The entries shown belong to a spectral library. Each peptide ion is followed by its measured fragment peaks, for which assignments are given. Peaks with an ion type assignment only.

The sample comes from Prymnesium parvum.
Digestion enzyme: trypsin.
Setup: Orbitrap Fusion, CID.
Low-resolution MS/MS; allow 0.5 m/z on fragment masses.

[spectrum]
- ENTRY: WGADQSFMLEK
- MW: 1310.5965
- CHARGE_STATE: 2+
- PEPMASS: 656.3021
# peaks
227.11 30% b2-NH3, 244.10 46% b2, 315.15 26% b3, 389.20 47% y3, 413.17 67% b4-NH3, 430.05 31% b4, 520.25 25% y4, 540.30 27% b5-H2O, 541.18 58% b5-NH3, 542.24 22% b5-NH3 iso1,
647.76 100% precursor-H2O++, 754.37 91% y6, 882.50 46% y7, 1068.59 20% y9
P(correct): 99%

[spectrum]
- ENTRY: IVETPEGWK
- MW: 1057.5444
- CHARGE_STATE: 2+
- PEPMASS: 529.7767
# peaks
185.22 21% a2, 213.17 26% b2, 342.23 7% b3, 443.27 5% b4, 520.73 27% precursor-H2O++, 616.31 11% y5, 717.40 17% y6, 828.43 4% y7-H2O, 846.45 100% y7, 912.40 2% b8,
945.48 4% y8
P(correct): 99%

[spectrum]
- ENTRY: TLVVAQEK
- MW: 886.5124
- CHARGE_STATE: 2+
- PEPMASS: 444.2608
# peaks
129.16 3% y1-H2O, 147.16 6% y1, 187.18 61% a2, 215.15 74% b2, 276.15 5% y2, 314.28 29% b3, 404.27 16% y3, 435.73 53% precursor-H2O++, 475.24 14% y4, 574.28 36% y5,
575.31 16% y5 iso1, 673.40 100% y6, 674.39 40% y6 iso1
P(correct): 99%

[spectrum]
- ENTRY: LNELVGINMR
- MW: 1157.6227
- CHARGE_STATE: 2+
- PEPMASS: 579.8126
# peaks
228.14 10% b2, 357.14 18% b3, 420.21 35% y3, 453.31 10% b4-NH3, 466.35 8% y8++, 470.26 23% b4, 533.38 15% y4, 541.35 11% a5, 552.32 13% b5-NH3, 569.37 49% b5,
570.72 72% precursor-H2O++, 573.25 14% y5-NH3, 590.27 100% y5, 626.32 8% b6, 689.41 52% y6, 739.48 20% b7, 802.44 15% y7, 931.52 15% y8
P(correct): 98%

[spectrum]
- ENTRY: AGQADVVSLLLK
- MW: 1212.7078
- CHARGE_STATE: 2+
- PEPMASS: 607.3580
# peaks
257.10 14% b3, 260.18 13% y2, 300.17 5% a4, 328.15 20% b4, 373.32 13% y3, 425.11 8% b5-H2O, 443.19 19% b5, 444.18 6% b5 iso1, 486.37 11% y4, 524.29 8% b6-H2O,
542.29 32% b6, 571.82 5% y11++, 573.41 47% y5, 574.39 12% y5 iso1, 641.28 15% b7, 672.48 57% y6, 673.44 19% y6 iso1, 728.32 5% b8, 771.63 23% y7, 841.45 6% b9,
886.62 34% y8, 887.56 18% y8 iso1, 954.60 100% b10, 957.55 48% y9
P(correct): 99%